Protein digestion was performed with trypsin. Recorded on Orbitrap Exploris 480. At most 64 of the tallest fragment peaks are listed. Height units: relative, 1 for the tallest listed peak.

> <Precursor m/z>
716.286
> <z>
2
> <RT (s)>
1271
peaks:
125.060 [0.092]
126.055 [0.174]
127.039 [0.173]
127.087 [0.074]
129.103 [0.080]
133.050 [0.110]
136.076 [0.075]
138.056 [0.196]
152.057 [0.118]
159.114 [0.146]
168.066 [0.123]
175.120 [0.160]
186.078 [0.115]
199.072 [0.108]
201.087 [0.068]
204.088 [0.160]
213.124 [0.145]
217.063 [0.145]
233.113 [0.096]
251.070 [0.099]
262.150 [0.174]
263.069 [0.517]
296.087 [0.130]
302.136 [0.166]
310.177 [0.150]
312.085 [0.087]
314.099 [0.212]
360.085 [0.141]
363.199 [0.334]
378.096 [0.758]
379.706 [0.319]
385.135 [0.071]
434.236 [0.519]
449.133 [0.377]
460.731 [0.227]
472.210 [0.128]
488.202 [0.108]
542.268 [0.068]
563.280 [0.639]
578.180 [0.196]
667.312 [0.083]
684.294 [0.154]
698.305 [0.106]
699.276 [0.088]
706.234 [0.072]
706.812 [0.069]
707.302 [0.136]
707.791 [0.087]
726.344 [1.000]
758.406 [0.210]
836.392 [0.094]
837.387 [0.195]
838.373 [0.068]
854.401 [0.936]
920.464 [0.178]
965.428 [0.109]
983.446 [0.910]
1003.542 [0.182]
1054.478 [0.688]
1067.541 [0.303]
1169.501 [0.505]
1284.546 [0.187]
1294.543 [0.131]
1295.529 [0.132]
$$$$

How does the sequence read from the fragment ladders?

Neutral mass 1430.557 Da (precursor m/z 716.286, 2+).

y series, C-terminal end first, starting from the mass of water plus a proton (19.018):
y1 175.120: +156.102 = R
y2 262.150: +87.030 = S
y3 363.199: +101.049 = T
y4 434.236: +71.037 = A
y5 563.280: +129.044 = E
y6 726.344: +163.064 = Y
y7 854.401: +128.057 = Q
y8 983.446: +129.045 = E
y9 1054.478: +71.032 = A
y10 1169.501: +115.023 = D
y11 1284.546: +115.045 = D
Whole peptide (MH+) minus the last y ion: 147.02 = M(+15.99)

In the b series, reading runs from the N-terminus and begins at a proton (1.007):
b2 263.069: +262.062 = a gap (could be D + M(+15.99), or M + M, in either order)
b3 378.096: +115.027 = D
b4 449.133: +71.037 = A
b5 578.180: +129.047 = E
b6 706.234: +128.054 = Q

So the match is M(+15.99)DDAEQYEATSR, and its mass works out to 1430.562 Da.

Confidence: 99%
Labelled peaks: y1 (175.120) | y2 (262.150) | y3 (363.199) | y4 (434.236) | y5 (563.280) | y6 (726.344) | y7 (854.401) | y8 (983.446) | y9 (1054.478) | y10 (1169.501) | y11 (1284.546) | b2 (263.069) | b3 (378.096) | b4 (449.133) | b5 (578.180) | b6 (706.234) | y7-18 (836.392) | y7-17 (837.387) | y8-18 (965.428) | b2-64 (199.072) | b3-64 (314.099) | b3-18 (360.085) | b4-64 (385.135) | precursor-64^2 (684.294) | int AE (201.087) | int EAT (302.136) | imm(Y) (136.076)